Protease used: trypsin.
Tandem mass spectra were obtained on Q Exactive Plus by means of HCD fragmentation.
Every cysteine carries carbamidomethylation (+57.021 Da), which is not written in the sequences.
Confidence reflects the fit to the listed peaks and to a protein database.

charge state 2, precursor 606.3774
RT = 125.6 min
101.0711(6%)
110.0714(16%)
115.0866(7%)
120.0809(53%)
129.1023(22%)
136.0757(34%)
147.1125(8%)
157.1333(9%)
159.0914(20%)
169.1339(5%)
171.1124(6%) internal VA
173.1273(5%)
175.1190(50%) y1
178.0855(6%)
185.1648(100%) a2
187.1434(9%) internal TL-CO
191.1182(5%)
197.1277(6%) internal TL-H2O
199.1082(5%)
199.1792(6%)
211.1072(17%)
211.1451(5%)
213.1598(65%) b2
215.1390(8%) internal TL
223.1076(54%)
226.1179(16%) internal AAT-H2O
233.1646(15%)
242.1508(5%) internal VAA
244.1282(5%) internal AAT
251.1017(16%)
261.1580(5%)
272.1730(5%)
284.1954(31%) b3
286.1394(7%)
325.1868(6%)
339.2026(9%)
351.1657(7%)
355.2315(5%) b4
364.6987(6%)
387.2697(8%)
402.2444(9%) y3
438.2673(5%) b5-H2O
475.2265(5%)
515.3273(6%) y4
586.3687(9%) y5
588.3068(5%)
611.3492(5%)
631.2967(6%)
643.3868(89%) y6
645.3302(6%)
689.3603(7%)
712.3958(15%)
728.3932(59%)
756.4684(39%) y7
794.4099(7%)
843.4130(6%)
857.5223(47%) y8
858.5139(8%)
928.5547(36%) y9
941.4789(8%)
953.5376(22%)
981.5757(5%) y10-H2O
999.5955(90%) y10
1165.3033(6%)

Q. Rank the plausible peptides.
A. LVAATLGAILNR, secure

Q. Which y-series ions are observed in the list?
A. y1, y3, y4, y5, y6, y7, y8, y9 and y10.

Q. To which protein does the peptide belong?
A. Hexokinase-1 (HK1, P19367), residues 385 to 396.

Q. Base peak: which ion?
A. The peak at m/z 185.1648 is a2: the first 2 residues (LV), charge 1+, minus CO.